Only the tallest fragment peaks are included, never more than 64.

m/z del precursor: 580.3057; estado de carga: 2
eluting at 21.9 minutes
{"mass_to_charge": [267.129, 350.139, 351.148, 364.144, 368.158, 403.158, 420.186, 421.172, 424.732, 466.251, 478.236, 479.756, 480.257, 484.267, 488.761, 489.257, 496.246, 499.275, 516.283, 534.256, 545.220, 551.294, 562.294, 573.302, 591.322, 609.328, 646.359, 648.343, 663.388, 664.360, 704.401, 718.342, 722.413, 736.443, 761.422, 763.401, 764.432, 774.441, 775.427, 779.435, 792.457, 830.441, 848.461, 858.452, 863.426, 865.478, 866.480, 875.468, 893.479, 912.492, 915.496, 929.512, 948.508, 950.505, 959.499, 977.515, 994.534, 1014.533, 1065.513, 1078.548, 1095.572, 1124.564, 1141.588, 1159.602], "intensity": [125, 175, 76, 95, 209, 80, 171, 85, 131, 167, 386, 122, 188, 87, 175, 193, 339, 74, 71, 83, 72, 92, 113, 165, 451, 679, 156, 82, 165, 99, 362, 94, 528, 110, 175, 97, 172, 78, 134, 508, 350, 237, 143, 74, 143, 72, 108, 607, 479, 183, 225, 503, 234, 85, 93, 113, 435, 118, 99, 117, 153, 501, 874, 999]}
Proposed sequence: ETHKILGNTF - high, 99%
Modifications: none; Molecular formula: C52H82N14O16; Theoretical neutral mass: 1158.6033 Da; Precursor mass error: -5.6 ppm; Share of listed intensity explained: 62%; Cleavages seen: 8 of 9; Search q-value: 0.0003; Taxon: Homo sapiens; Measured neutral mass: 1158.597 Da; Order taken from the database: E1-T2
Annotated peaks: 267.129 [y2]; 350.139 [b3-H2O]; 351.148 [b3-H2O iso1]; 364.144 [y3-NH3]; 368.158 [b3]; 420.186 [y4-H2O]; 421.172 [y4-NH3]; 478.236 [b4-H2O]; 488.761 [b9-H2O 2+]; 489.257 [b9-NH3 2+]; 496.246 [b4]; 534.256 [y5-NH3]; 591.322 [b5-H2O]; 609.328 [b5]; 646.359 [y6-H2O]; 664.360 [y6]; 704.401 [b6-H2O]; 722.413 [b6]; 761.422 [b7-H2O]; 774.441 [y7-H2O]; 775.427 [y7-NH3]; 779.435 [b7]; 792.457 [y7]; 865.478 [a8]; 875.468 [b8-H2O]; 893.479 [b8]; 912.492 [y8-NH3]; 929.512 [y8]; 994.534 [b9]; 1159.602 [precursor]

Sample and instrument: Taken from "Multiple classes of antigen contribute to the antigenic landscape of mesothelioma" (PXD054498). The sample is from Homo sapiens. Sample details: material: pleural effusion cells; clinical group: epithelioid malignant pleural mesothelioma; extract: HLA class I peptides (W6/32 immunoprecipitation). Proteolytic digestion was not part of the sample preparation. The mass spectrometer was Bruker Daltonics timsTOF series.